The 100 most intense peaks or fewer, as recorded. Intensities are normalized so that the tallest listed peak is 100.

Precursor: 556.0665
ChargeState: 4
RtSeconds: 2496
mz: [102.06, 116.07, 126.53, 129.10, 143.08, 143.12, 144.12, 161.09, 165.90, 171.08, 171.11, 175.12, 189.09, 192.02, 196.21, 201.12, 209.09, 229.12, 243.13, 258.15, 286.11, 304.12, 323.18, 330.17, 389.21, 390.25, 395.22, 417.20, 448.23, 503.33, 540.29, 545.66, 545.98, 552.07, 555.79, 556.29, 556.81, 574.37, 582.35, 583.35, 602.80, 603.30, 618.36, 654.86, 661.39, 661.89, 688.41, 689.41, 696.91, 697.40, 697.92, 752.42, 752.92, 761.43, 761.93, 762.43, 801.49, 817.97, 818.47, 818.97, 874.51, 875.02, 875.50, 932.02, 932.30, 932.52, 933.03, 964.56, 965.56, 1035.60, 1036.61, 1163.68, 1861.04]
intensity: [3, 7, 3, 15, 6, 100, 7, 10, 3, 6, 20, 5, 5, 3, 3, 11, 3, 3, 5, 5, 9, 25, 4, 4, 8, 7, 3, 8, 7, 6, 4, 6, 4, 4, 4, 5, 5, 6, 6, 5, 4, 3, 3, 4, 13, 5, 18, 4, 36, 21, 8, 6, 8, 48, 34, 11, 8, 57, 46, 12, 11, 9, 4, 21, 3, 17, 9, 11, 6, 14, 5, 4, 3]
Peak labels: y1 +R (175.12) | y3 +SK (390.25) | y4 +L (503.33) | y5 +A (574.37) | y6 +N (688.41) | y7 +L (801.49) | y8 +Y (964.56) | y9 +A (1035.60) | y10 +K (1163.68) | y10++ (582.35) | y12++ +SA (661.39) | y13++ +A (696.91) | y14++ +E (761.43) | y15++ +L (817.97) | y15+++ (545.66) | y16++ +I (874.51) | y16+++ (583.35) | y17++ +D (932.02) | b2 +GI (171.11) | b3 +S (258.15) | y14-H2O++ (752.42) | y14-NH3++ (752.92) | a2 (143.12) | int(ST-CO) (161.09) | int(ST-H2O) (171.08) | int(ST) (189.09) | int(IS) (201.12) | int(DI) (229.12) | int(LE) (243.13) | int(STD-H2O) (286.11) | int(STD) (304.12) | int(TDI) (330.17) | int(ISTD) (417.20) | imm E (102.06) | a2 isotope (144.12) | y12++ isotope (661.89) | y6 isotope (689.41) | y13++ isotope (697.40) | y14++ isotope (761.93) | y14++ 2nd isotope (762.43) | y15++ isotope (818.47) | y15++ 2nd isotope (818.97) | y16++ isotope (875.02) | y8 isotope (965.56) | y9 isotope (1036.61)
Candidates, best first: {"GISTDILEASAKAYLNALSKR": "99%"}
Modified residues: none
Elemental formula: C97H165N27O32
Precursor mass error: +11.5 ppm
Cleavages seen: 17 of 20
Protein: 2-isopropylmalate synthase (leuA, A0A8S0XXB5)
Position in protein: 477-497

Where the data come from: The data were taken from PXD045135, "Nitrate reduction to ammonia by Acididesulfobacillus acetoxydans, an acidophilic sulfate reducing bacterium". Sample: Acididesulfobacillus acetoxydans. Sample conditions: strain: DSM 29876; material: cells; medium: anoxic basal medium with glycerol and yeast extract; time: mid-exponential phase; treatment: sulfate as electron acceptor (20 mM sulfate). Digestion of the proteins employed trypsin. Mass spectrometer: Orbitrap Exploris 480. Fragmentation method: HCD.